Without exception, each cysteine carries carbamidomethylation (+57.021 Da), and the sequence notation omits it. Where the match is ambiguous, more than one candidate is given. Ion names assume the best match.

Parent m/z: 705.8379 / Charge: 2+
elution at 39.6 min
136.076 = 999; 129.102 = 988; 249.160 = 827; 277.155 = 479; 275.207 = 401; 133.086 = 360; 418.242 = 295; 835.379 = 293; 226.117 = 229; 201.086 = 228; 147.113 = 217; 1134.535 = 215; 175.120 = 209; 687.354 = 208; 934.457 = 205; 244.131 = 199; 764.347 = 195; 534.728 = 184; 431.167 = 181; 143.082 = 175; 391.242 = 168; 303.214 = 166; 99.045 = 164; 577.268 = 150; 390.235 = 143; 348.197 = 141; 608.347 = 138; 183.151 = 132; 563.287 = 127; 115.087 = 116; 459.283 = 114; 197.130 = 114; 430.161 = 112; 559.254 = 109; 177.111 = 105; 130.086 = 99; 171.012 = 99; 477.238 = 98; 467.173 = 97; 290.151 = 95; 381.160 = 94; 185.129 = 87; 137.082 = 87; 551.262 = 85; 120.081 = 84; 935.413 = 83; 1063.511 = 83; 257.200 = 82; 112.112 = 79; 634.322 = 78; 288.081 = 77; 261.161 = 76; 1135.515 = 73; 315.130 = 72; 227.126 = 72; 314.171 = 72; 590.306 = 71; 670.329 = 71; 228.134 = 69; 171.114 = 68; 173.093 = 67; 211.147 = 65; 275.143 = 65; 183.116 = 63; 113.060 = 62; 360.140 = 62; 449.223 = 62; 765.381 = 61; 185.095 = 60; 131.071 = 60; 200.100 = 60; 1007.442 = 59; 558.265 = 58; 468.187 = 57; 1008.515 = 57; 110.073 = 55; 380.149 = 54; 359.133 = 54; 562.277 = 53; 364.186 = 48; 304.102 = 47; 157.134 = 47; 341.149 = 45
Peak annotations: no ion series assigned
Best candidate: unidentified
Precursor neutral mass: 1409.661 Da

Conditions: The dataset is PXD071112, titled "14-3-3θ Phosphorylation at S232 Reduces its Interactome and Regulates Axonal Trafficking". Source organism: Mus musculus. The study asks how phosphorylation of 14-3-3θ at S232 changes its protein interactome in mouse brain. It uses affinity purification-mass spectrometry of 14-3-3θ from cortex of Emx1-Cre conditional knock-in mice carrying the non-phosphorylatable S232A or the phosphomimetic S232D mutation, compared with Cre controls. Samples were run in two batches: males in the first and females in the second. The sample: material: cerebral cortex; genotype: Cre control; sex: female; time: 3 months of age; extract: anti-14-3-3θ immunoprecipitation. Digested with trypsin. Fragmentation was carried out by HCD, with LTQ Orbitrap Velos as the instrument.